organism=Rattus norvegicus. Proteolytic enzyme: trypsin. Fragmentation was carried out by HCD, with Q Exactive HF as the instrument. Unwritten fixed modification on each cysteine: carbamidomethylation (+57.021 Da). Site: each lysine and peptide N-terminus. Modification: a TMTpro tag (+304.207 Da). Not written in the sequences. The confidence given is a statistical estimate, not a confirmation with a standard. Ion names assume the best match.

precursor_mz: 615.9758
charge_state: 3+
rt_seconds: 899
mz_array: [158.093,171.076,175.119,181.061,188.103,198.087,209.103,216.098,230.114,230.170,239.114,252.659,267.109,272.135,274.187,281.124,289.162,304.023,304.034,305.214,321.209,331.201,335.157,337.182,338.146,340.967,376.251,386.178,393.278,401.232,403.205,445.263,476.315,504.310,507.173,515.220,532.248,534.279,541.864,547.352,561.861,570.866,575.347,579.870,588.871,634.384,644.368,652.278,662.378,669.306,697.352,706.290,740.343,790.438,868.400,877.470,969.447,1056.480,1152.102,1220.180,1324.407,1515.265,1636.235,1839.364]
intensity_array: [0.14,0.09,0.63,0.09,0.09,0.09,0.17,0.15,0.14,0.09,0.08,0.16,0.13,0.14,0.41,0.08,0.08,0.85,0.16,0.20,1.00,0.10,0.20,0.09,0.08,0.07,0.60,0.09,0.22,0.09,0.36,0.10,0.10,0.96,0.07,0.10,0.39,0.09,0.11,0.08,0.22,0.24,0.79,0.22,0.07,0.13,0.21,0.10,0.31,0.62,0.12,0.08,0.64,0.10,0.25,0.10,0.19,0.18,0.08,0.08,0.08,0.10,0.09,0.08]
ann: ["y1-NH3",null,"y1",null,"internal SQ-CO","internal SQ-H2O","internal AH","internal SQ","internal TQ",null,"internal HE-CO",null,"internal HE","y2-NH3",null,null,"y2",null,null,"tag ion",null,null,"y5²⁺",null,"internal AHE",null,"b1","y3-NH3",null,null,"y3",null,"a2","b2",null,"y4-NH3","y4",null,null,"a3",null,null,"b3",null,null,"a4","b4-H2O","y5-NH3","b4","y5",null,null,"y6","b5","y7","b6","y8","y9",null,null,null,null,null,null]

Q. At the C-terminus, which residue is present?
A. Residue: arginine (R).

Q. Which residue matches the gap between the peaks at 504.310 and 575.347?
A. Peak-to-peak difference 71.037; matches alanine (A), residue mass 71.037.

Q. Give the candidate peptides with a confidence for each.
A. AQASQSTQAHENNR
Confidence: 99%
Alternatives: none

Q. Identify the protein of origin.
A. Coronin-7 (Coro7, O35828), residues 201 to 214; the same sequence is also encoded elsewhere (other genes: 1).

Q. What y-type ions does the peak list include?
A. y1, y2, y3, y4, y5, y6, y7, y8 and y9.

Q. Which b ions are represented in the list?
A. b1, b2, b3, b4, b5 and b6.